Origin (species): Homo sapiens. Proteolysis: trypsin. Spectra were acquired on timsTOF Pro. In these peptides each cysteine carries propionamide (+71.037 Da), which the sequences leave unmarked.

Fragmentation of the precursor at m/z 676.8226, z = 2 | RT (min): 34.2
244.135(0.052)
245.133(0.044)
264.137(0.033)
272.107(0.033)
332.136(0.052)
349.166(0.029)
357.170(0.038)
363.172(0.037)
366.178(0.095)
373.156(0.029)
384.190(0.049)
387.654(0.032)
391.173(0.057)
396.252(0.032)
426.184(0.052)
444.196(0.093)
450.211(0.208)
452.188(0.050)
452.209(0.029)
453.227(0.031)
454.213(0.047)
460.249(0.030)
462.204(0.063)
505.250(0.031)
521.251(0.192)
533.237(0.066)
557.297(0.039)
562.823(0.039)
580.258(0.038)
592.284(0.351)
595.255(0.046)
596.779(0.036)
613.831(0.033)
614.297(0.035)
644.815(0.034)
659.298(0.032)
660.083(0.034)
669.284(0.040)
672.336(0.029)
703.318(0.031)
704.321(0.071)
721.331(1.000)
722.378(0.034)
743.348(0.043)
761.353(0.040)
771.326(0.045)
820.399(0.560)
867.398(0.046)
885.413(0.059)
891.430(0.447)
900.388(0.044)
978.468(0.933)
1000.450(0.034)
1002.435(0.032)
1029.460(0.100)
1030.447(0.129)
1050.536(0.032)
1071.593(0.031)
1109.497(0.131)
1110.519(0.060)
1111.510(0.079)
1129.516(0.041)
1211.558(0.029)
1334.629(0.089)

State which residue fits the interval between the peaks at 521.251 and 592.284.
Gap: 71.033 | Match: alanine (A) | Residue mass: 71.037

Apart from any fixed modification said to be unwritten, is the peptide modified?
No, nothing to report.

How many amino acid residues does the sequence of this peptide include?
Peptide length = 13 residues.

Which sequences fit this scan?
1. AATMSAVEAATCR (confidence 0.99)

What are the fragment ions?
y2-NH3 332.136
y2 349.166
b5-H2O 444.196
y3 450.211
b5 462.204
y4 521.251
b6 533.237
y5 592.284
y11-H2O^2 596.779
b7-H2O 614.297
y6-H2O 703.318
y6 721.331
b8-H2O 743.348
b8 761.353
y7 820.399
b10-H2O 885.413
y8 891.430
y9 978.468
y10 1109.497